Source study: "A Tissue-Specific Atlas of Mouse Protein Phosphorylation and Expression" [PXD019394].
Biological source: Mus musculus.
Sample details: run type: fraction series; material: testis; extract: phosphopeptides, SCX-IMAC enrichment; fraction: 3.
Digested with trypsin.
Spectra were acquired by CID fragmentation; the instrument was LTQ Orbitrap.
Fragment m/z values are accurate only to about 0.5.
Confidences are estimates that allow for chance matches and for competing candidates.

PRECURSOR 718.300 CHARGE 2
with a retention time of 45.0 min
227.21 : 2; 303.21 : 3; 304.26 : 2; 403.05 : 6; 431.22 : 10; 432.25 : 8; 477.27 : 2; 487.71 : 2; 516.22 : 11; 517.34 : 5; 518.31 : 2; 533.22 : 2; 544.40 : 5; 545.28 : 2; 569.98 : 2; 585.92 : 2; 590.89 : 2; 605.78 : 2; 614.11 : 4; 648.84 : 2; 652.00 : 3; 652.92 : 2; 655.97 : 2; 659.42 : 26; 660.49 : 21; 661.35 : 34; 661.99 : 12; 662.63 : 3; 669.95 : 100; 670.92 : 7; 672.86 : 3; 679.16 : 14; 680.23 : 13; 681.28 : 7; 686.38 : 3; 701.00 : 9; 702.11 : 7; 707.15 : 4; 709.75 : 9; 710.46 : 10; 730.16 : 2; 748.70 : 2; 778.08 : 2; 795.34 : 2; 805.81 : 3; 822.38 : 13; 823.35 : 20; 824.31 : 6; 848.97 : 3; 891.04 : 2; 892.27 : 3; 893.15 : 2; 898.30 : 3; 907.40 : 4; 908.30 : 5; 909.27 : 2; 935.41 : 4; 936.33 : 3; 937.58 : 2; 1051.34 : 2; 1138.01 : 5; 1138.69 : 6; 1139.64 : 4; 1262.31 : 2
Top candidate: S[+79.9663]MSDLYDLQQR, 85% / SMS[+79.9663]DLYDLQQR, 15%
The peaks do not settle the modification site.
Mods: phosphorylation on S1; Molecular formula: C56H91N16O24PS; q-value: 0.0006; From protein: Solute carrier family 45 member 4 (Slc45a4, Q0P5V9); Order taken from the database: S1-D4, Q10-R11
Peaks accounted for under the best match: y2 (303.21); b4-H3PO4 (403.05); y3 (431.22); b5-H3PO4 (516.22); y4 (544.40); y4 isotope (545.28); b5 (614.11); y5 (659.42); b6-H3PO4 (679.16); y6 (822.38); b7 (892.27); b7 isotope (893.15); b8-H3PO4 (907.40); y7 (935.41)